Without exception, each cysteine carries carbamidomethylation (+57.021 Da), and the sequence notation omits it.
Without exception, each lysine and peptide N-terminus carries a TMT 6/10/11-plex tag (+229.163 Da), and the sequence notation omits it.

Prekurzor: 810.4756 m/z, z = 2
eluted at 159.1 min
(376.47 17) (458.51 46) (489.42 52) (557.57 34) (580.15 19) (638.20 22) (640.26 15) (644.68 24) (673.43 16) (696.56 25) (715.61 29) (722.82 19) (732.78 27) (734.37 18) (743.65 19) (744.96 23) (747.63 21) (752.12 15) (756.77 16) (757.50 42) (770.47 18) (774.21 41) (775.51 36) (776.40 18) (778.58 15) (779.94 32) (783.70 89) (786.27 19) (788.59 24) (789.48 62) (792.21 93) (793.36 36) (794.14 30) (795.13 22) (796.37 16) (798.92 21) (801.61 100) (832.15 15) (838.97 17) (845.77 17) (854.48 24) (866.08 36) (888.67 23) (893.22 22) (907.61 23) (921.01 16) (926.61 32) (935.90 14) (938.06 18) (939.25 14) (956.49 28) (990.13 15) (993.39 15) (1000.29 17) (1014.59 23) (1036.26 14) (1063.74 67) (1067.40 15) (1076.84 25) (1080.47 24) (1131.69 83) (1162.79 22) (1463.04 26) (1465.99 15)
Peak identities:
376.47: y1
489.42: y2
732.78: y4
845.77: y5
1063.74: y7
1162.79: y8
458.51: b2
557.57: b3
644.68: b4
775.51: b5
888.67: b6
1131.69: b8
715.61: y4-NH3
757.50: b5-H2O
801.61: prec-H2O++
776.40: b5 isotope
Best hit: DLVSMIQDLK (confident)
Elemental formula: C66[13C]8H128N14[15N]2O21S
Mass error: -0.2 ppm
Matched intensity: 35%
Bonds covered: 7 of 9
Observed mass: 1618.937 Da
Order not shown by the fragments: D1-L2, Q7-D8

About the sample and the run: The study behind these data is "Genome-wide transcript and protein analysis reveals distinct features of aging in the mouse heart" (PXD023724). The sample under study is from Mus musculus. Proteins were cut into peptides with trypsin. Instrument: Orbitrap Fusion (fragmentation by CID). Expect fragment mass errors of up to 0.5 m/z.